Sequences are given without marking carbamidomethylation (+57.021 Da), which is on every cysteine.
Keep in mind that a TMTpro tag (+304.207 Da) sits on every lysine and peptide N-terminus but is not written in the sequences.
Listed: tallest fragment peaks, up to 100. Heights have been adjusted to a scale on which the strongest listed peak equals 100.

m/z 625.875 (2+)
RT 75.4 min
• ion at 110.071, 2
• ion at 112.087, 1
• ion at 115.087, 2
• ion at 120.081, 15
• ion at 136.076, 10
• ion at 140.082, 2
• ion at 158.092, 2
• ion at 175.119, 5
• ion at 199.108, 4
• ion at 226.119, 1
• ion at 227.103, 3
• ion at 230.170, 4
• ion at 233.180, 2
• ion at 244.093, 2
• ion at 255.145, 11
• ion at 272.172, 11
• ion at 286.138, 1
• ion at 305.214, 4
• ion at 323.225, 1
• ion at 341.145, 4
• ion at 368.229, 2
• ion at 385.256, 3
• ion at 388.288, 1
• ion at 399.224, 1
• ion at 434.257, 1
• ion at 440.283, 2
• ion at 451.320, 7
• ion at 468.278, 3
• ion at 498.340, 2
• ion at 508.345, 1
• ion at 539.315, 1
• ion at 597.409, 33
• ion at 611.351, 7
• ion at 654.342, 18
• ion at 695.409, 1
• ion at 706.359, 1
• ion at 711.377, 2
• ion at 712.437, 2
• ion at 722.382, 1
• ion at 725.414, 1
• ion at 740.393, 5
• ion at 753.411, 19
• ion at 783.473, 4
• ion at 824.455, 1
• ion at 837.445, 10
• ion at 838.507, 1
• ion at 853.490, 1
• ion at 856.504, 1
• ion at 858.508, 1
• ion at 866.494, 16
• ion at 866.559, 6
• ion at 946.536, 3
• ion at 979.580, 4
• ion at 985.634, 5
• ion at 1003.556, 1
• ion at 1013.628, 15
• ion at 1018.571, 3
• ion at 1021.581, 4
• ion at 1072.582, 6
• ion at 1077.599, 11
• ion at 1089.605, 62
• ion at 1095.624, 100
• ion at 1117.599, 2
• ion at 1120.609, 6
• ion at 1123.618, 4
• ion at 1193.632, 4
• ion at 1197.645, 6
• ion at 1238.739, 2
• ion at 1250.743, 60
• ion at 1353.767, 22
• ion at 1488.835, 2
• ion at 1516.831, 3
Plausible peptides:
1) YADVIIPR	0.99
Mods: only the fixed ones
Formula: C52[13C]7H96N12[15N]2O15
Theoretical neutral mass: 1249.7355 Da
Share of listed intensity explained: 38%
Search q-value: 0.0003
Precursor neutral mass: 1249.735 Da
Annotated peaks: 112.087 imm. R-NH3; 136.076 imm. Y; 158.092 y1-NH3; 175.119 y1; 255.145 y2-NH3; 272.172 y2; 286.138 internal ADV; 305.214 intact tag; 368.229 y3-NH3; 385.256 y3; 399.224 internal ADVI; 440.283 a1; 468.278 b1; 498.340 y4; 539.315 b2; 597.409 y5; 654.342 b3; 695.409 y6-NH3; 712.437 y6; 725.414 a4; 753.411 b4; 783.473 y7; 866.494 b5; 979.580 b6; 1250.743 prec
Probably co-isolated: EKFPQDYFPECK, charge 4, m/z 625.84; its peaks: 451.320 y1; 611.351 y2; 740.393 y3; 837.445 y4; 866.559 b2; 1013.628 b3; 1238.739 b5; 1353.767 b6; 1516.831 b7

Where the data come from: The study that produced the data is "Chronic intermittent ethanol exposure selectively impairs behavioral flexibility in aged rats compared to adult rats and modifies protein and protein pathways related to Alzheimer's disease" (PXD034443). In terms of species, the sample is from Rattus norvegicus. Sample details: material: hippocampus; time: young adult (8 weeks old at start); tmt mix: ethanol gavage and water gavage rats; fraction: 4. Proteins were cut into peptides with trypsin. Measured on Q Exactive HF.